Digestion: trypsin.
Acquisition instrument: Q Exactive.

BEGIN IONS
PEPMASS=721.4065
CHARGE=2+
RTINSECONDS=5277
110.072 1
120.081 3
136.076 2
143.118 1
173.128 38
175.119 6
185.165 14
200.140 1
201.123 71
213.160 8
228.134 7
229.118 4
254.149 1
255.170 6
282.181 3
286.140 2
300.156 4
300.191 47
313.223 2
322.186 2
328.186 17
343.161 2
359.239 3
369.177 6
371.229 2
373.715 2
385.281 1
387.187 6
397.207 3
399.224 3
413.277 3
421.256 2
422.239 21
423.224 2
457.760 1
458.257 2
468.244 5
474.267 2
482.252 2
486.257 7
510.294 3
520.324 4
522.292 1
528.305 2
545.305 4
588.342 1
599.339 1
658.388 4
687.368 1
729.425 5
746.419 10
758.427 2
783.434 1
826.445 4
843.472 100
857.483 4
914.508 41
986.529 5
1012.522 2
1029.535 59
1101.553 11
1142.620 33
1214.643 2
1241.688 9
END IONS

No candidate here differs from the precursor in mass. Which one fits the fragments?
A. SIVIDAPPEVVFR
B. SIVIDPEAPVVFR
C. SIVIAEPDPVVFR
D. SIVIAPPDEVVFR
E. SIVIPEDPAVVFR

Choose A, SIVIDAPPEVVFR. For the b and y ions, the match counts are 18 for A, 13 for B, 10 for C, 10 for D and 10 for E.

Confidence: 99%
Peak labels: 843.472 y7+ | 201.123 b2+ | 1029.535 y9+ | 300.191 b3+ | 914.508 y8+ | 173.128 a2+ | 1142.620 y10+ | 422.239 y7++ | 328.186 internal VID | 185.165 internal IV-CO | 746.419 y6+ | 1241.688 y11+ | 213.160 internal IV | 175.119 y1+ | 229.118 internal ID | 520.324 y4+ | 826.445 y7-NH3+ | 300.156 internal IDA | 399.224 internal VIDA | 282.181 b3-H2O+ | 413.277 b4+ | 510.294 b5-H2O+ | 397.207 internal IDAP | 120.081 imm. F | 528.305 b5+ | 421.256 y3+ | 322.186 y2+ | 373.715 y6++ | 423.224 internal PPEV | 385.281 a4+ | 599.339 b6+ | 457.760 y8++ | 522.292 internal PPEVV